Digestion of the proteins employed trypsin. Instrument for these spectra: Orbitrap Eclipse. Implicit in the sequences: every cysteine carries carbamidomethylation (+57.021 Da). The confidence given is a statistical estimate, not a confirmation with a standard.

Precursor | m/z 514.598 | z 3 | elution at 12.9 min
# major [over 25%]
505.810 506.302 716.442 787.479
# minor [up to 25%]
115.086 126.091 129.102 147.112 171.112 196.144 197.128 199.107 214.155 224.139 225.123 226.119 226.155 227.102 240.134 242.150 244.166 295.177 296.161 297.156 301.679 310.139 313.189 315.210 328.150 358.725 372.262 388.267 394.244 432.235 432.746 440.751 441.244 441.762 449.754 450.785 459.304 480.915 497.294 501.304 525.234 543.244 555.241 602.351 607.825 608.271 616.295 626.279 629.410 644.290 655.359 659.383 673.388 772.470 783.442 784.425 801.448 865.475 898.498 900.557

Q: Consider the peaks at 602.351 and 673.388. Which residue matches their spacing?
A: Between the peaks lies a gap of 71.037, matching alanine (A), for which the residue mass is 71.037.

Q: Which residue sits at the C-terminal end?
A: Lysine, symbol K.

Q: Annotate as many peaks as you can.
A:
147.112  y1
244.166  y2
372.262  y3
501.304  y4
602.351  y5
301.679  y5++
673.388  y6
801.448  y7
898.498  y8
449.754  y8++
607.825  y12++
480.915  y14+++
199.107  b2
328.150  b3
644.290  b7
129.102  y1-H2O
226.155  y2-H2O
242.150  y4-H2O++
783.442  y7-H2O
784.425  y7-NH3
440.751  y8-H2O++
441.244  y8-NH3++
310.139  b3-H2O
555.241  b6-H2O
626.279  b7-H2O
171.112  a2
616.295  a7
297.156  int. APQ
543.244  int. PETGSA

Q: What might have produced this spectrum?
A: TPETGSAPQATEKPK (prob. 99%)